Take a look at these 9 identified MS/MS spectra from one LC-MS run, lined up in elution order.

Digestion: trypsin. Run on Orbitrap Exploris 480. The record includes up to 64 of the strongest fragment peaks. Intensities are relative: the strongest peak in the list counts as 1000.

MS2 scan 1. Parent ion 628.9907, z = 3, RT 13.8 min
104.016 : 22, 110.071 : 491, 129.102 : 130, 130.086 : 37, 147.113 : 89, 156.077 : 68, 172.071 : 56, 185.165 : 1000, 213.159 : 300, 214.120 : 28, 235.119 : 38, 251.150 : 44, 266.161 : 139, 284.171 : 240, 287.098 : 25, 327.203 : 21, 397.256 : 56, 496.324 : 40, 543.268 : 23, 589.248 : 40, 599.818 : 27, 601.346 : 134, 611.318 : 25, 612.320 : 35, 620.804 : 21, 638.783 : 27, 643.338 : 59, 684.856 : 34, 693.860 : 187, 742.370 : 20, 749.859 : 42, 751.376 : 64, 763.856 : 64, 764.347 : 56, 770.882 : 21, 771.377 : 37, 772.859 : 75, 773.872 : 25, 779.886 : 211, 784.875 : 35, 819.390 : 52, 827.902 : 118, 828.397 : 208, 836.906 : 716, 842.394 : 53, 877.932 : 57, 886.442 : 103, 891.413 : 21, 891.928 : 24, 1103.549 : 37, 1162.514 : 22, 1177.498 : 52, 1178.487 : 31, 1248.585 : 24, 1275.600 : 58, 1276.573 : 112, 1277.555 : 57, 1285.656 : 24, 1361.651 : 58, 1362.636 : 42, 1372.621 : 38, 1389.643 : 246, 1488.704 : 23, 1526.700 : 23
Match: LVNGDTSC[Carbamidomethyl]SGRLEVLHK (99%)
PTMs: carbamidomethylation on C8; Calculated mass: 1883.9523 Da; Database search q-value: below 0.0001; Residues whose order the peaks leave open: C8-E13
Peak identities:
147.113 → y1
284.171 → y2
397.256 → y3
496.324 → y4
599.818 → y10(2+)
643.338 → y11(2+)
693.860 → y12(2+)
751.376 → y13(2+)
779.886 → y14(2+)
836.906 → y15(2+)
886.442 → y16(2+)
213.159 → b2
327.203 → b3
1389.643 → b13
1488.704 → b14
129.102 → y1-H2O
130.086 → y1-NH3
266.161 → y2-H2O
684.856 → y12-H2O(2+)
742.370 → y13-H2O(2+)
770.882 → y14-H2O(2+)
771.377 → y14-NH3(2+)
827.902 → y15-H2O(2+)
828.397 → y15-NH3(2+)
877.932 → y16-NH3(2+)
1372.621 → b13-NH3
185.165 → a2
1361.651 → a13
172.071 → int NG
214.120 → int VN
251.150 → int LH
287.098 → int NGD
110.071 → immonium H

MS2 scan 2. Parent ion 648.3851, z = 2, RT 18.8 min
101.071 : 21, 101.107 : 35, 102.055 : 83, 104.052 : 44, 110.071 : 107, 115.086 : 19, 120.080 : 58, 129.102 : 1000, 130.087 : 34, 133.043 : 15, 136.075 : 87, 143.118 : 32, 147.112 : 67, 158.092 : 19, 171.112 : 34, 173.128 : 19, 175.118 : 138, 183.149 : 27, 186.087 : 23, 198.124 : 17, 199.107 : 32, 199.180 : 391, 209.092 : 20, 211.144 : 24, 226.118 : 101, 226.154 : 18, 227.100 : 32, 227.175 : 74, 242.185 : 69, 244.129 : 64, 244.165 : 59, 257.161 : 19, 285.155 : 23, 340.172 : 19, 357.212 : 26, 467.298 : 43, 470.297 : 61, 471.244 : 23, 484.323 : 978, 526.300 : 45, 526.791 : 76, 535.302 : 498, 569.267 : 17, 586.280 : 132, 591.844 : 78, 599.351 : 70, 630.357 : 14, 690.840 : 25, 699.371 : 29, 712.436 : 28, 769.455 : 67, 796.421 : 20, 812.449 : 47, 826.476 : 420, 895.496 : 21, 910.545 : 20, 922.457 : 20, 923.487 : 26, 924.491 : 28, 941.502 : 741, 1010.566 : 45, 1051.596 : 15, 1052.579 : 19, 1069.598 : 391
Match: IIKDGGIDPLVR (99%)
PTMs: none; Calculated mass: 1294.7609 Da; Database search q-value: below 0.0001; Residues whose order the peaks leave open: P9-V11
Peak identities:
175.118 → y1
484.323 → y4
599.351 → y5
712.436 → y6
769.455 → y7
826.476 → y8
941.502 → y9
1069.598 → y10
535.302 → y10(2+)
591.844 → y11(2+)
227.175 → b2
470.297 → b4
812.449 → b8
158.092 → y1-NH3
257.161 → y2-NH3
467.298 → y4-NH3
923.487 → y9-H2O
1051.596 → y10-H2O
1052.579 → y10-NH3
526.300 → y10-H2O(2+)
526.791 → y10-NH3(2+)
199.180 → a2
143.118 → int GI-CO
171.112 → int GI
183.149 → int PL-CO
211.144 → int PL
242.185 → int IK
244.129 → int KD
357.212 → int IKD
101.107 → immonium K
924.491 → y9-H2O+i

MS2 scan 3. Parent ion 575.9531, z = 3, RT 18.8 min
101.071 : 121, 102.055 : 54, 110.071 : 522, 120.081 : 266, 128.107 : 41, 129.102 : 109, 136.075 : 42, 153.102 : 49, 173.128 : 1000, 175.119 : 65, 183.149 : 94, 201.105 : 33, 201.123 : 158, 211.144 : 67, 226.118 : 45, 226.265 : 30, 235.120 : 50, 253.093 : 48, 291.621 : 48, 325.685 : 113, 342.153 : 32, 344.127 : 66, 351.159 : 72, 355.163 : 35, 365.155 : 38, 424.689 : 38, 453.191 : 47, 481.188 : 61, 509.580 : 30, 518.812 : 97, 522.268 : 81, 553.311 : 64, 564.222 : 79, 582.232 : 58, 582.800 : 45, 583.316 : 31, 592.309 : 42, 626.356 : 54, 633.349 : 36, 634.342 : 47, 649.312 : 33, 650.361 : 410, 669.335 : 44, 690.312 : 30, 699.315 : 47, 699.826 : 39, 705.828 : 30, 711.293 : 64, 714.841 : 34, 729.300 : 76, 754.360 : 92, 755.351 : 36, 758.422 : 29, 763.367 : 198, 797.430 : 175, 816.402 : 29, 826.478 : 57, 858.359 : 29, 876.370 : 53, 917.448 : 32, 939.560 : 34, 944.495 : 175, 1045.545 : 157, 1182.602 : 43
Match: TVPMDHTFFPSYRK (99%)
PTMs: none; Calculated mass: 1724.8345 Da; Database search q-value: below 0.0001; Residues whose order the peaks leave open: T1-V2, S11-K14
Peak identities:
553.311 → y4
650.361 → y5
325.685 → y5(2+)
797.430 → y6
944.495 → y7
1045.545 → y8
1182.602 → y9
649.312 → y10(2+)
714.841 → y11(2+)
763.367 → y12(2+)
201.123 → b2
129.102 → y1-H2O
582.800 → y9-H2O(2+)
705.828 → y11-H2O(2+)
754.360 → y12-H2O(2+)
173.128 → a2
253.093 → int DH
344.127 → int PMD
481.188 → int PMDH
582.232 → int PMDHT
729.300 → int PMDHTF
110.071 → immonium H
120.081 → immonium F
136.075 → immonium Y

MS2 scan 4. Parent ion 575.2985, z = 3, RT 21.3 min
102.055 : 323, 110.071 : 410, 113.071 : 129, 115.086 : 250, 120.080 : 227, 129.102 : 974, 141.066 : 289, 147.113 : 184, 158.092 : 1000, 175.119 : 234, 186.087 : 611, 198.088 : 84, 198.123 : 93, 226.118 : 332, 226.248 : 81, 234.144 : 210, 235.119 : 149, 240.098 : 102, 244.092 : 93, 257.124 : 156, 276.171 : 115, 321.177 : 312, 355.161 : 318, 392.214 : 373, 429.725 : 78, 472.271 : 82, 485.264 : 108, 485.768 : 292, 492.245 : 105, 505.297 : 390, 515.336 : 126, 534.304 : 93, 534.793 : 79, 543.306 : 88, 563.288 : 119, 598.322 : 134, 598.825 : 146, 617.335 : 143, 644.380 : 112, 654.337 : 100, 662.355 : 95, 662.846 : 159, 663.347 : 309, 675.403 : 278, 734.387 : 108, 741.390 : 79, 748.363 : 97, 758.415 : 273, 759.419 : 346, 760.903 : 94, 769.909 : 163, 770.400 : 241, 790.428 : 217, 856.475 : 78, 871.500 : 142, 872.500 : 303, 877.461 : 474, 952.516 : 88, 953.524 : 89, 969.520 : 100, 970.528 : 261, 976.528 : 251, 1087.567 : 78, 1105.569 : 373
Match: NAASFKEVSDGLLASSK (99%)
PTMs: none; Calculated mass: 1722.8788 Da; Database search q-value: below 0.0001; Residues whose order the peaks leave open: N1-A2, S4-F5, G11-L12
Peak identities:
147.113 → y1
234.144 → y2
321.177 → y3
392.214 → y4
505.297 → y5
675.403 → y7
790.428 → y8
877.461 → y9
976.528 → y10
1105.569 → y11
617.335 → y12(2+)
734.387 → y14(2+)
769.909 → y15(2+)
186.087 → b2
257.124 → b3
748.363 → b7
129.102 → y1-H2O
1087.567 → y11-H2O
760.903 → y15-H2O(2+)
240.098 → b3-NH3
158.092 → a2
276.171 → int FK
492.245 → int SFKE
102.055 → immonium E
120.080 → immonium F

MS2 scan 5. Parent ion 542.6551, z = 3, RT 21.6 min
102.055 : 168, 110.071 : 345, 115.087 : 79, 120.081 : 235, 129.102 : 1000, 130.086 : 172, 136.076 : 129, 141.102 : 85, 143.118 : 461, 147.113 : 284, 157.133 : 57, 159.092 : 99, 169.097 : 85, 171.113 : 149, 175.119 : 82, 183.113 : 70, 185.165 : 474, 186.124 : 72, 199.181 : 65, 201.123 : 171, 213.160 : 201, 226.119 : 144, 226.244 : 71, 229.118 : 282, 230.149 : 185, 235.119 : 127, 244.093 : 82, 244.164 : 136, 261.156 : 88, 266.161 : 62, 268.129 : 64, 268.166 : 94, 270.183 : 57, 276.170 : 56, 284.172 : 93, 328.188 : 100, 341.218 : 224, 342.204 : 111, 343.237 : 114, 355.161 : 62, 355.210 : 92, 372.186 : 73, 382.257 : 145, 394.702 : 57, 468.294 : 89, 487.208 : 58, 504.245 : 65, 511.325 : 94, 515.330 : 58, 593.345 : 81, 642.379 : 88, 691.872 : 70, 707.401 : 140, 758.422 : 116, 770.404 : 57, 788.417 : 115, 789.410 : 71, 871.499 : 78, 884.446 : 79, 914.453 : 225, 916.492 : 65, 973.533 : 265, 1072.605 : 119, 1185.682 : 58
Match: IVEVLVGKEVADQVK (99%)
PTMs: none; Calculated mass: 1624.9400 Da; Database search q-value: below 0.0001; Residues whose order the peaks leave open: I1-V2, G7-K8, E9-V14
Peak identities:
147.113 → y1
788.417 → y7
973.533 → y9
1072.605 → y10
1185.682 → y11
593.345 → y11(2+)
707.401 → y13(2+)
213.160 → b2
342.204 → b3
129.102 → y1-H2O
130.086 → y1-NH3
770.404 → y7-H2O
185.165 → a2
270.183 → int LVG
328.188 → int VEV
102.055 → immonium E

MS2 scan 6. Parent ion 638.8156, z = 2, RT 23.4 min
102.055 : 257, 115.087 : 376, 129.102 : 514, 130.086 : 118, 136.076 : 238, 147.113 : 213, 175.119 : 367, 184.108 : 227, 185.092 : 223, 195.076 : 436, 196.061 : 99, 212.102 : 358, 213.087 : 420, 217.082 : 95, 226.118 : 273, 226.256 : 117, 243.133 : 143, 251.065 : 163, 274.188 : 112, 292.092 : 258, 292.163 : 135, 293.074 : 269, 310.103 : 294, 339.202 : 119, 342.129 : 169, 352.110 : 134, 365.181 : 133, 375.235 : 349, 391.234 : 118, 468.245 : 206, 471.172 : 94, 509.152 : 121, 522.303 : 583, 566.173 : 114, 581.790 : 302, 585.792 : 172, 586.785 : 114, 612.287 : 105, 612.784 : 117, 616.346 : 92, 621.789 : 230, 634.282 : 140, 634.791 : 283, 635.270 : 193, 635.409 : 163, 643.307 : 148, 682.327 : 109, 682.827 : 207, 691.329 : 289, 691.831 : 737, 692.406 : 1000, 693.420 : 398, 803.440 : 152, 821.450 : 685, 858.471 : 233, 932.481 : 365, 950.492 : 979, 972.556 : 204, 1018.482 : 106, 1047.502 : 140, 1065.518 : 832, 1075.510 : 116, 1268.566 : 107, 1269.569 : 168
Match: NPDEEGLFTVR (90%)
PTMs: none; Calculated mass: 1275.6095 Da; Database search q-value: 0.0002; Residues whose order the peaks leave open: G6-L7
Peak identities:
175.119 → y1
274.188 → y2
375.235 → y3
522.303 → y4
692.406 → y6
821.450 → y7
950.492 → y8
1065.518 → y9
581.790 → y10(2+)
212.102 → b2
803.440 → y7-H2O
932.481 → y8-H2O
1047.502 → y9-H2O
195.076 → b2-NH3
310.103 → b3-NH3
184.108 → a2
185.092 → int PD-CO
213.087 → int PD
342.129 → int PDE
471.172 → int PDEE
102.055 → immonium E

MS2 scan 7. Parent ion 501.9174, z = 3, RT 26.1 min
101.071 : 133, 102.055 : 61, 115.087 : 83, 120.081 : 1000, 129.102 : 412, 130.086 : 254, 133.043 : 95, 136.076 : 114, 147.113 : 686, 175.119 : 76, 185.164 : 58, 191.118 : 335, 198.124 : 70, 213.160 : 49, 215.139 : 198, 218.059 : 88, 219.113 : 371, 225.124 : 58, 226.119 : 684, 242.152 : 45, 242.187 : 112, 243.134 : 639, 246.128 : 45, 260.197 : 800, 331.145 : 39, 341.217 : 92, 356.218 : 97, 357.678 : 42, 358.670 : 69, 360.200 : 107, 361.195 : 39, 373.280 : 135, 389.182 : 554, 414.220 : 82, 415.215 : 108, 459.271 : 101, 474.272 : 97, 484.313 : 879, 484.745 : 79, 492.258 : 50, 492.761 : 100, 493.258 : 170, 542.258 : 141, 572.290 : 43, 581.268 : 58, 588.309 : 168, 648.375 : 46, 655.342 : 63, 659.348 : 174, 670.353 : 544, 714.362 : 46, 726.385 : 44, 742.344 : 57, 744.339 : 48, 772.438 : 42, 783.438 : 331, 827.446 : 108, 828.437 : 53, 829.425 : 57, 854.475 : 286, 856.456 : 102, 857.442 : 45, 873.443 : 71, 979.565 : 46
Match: GC[Carbamidomethyl]LQLC[Carbamidomethyl]LAEVANR (90%)
PTMs: carbamidomethylation on C2 and carbamidomethylation on C6; Calculated mass: 1502.7334 Da; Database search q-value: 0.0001; Residues whose order the peaks leave open: G1-C2, Q4-L5, A11-N12
Peak identities:
175.119 → y1
360.200 → y3
459.271 → y4
588.309 → y5
659.348 → y6
772.438 → y7
218.059 → b2
331.145 → b3
572.290 → b5
101.071 → immonium Q
102.055 → immonium E
133.043 → immonium C(cam)

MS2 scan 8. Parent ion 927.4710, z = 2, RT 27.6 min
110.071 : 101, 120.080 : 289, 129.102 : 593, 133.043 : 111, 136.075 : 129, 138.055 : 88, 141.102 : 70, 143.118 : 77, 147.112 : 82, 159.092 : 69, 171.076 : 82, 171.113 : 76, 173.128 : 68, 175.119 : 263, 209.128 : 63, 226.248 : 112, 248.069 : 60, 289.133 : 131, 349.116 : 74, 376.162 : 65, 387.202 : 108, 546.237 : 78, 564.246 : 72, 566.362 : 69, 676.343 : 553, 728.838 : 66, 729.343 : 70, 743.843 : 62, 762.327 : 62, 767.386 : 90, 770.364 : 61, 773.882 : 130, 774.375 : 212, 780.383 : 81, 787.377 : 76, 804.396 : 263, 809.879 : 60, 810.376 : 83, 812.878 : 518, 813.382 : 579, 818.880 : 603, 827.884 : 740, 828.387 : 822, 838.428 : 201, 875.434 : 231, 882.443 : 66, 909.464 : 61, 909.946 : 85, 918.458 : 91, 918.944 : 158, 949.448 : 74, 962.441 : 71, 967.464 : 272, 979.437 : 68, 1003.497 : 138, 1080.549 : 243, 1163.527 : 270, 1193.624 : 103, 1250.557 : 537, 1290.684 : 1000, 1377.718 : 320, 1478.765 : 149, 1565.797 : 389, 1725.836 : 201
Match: KC[Carbamidomethyl]STSPLLEAC[Carbamidomethyl]AFLTR (90%)
PTMs: carbamidomethylation on C2 and carbamidomethylation on C11; Calculated mass: 1852.9175 Da; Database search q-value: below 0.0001; Residues whose order the peaks leave open: C11-T15
Peak identities:
175.119 → y1
767.386 → y6
838.428 → y7
967.464 → y8
1080.549 → y9
1193.624 → y10
1290.684 → y11
1377.718 → y12
1478.765 → y13
1565.797 → y14
1725.836 → y15
289.133 → b2
376.162 → b3
564.246 → b5
774.375 → b7
949.448 → y8-H2O
546.237 → b5-H2O
918.458 → parent-H2O(2+)
918.944 → parent-NH3(2+)
349.116 → int C[Carbamidomethyl]ST
120.080 → immonium F
133.043 → immonium C(cam)

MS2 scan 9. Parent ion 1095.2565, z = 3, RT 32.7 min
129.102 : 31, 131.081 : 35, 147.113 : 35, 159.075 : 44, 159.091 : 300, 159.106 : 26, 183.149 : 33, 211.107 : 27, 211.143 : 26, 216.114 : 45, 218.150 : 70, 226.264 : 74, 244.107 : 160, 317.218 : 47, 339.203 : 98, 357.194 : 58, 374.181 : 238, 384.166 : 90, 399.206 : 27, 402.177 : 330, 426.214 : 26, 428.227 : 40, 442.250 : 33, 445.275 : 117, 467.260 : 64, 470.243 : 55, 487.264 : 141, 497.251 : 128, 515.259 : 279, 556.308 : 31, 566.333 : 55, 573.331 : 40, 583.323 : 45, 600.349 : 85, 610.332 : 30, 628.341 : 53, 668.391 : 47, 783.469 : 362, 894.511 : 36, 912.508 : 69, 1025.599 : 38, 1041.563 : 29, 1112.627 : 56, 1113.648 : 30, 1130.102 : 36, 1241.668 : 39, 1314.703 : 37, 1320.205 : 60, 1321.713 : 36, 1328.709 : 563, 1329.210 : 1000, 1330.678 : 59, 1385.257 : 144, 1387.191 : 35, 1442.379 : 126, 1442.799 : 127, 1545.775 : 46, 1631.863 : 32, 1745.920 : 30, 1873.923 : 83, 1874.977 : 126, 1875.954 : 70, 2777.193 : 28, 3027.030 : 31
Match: SAGWIIPMGILRPYLSWTESLEPLQGAVAK (90%)
PTMs: none; Calculated mass: 3282.7475 Da; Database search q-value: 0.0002; Residues whose order the peaks leave open: S1-A2, G3-W4, P7-T18, P23-L24, G26-A27
Peak identities:
147.113 → y1
218.150 → y2
317.218 → y3
445.275 → y5
573.331 → y6
783.469 → y8
912.508 → y9
1025.599 → y10
1112.627 → y11
1241.668 → y12
1328.709 → y24(2+)
1385.257 → y25(2+)
159.075 → b2
402.177 → b4
515.259 → b5
628.341 → b6
129.102 → y1-H2O
556.308 → y6-NH3
894.511 → y9-H2O
1874.977 → y17-NH3
1320.205 → y24-NH3(2+)
384.166 → b4-H2O
497.251 → b5-H2O
610.332 → b6-H2O
131.081 → a2
374.181 → a4
487.264 → a5
600.349 → a6
183.149 → int IP-CO
211.143 → int IP
216.114 → int GW-CO
244.107 → int GW
339.203 → int PLQ
357.194 → int GWI
399.206 → int IPMG
428.227 → int AGWI
467.260 → int PLQGA
668.391 → int PMGILR
159.091 → immonium W
1329.210 → y24(2+)+i